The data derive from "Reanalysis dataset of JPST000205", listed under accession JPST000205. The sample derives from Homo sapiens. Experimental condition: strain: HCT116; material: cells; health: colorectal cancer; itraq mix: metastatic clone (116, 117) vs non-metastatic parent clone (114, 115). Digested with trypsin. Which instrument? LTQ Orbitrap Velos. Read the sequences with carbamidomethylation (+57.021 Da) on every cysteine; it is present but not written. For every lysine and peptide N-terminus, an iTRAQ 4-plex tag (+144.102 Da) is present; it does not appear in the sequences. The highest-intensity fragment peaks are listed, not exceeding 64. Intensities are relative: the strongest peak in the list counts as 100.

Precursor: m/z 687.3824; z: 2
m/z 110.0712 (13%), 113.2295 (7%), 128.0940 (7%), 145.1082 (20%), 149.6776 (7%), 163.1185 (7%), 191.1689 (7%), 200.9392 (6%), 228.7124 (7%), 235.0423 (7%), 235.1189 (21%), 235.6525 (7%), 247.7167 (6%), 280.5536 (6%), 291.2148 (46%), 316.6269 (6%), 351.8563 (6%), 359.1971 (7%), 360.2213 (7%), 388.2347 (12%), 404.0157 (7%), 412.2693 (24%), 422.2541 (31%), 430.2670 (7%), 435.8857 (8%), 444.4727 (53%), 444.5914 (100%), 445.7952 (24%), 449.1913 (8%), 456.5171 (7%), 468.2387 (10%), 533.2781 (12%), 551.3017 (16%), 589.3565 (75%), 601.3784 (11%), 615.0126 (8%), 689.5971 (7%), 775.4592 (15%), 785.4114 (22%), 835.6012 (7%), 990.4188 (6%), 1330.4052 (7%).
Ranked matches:
1) KGDPHEMK - 0.95
Modifications: only the fixed ones
Elemental formula: C51[13C]9H100N15[15N]3O16S
Share of listed intensity explained: 34%
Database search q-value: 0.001
Protein's organism: Homo sapiens
Measured neutral mass: 1372.750 Da
Peak labels: 110.0712 [immonium H], 145.1082 [whole tag], 291.2148 [y1], 422.2541 [y2], 468.2387 [b6-NH3++], 551.3017 [y3], 589.3565 [b3], 785.4114 [y5]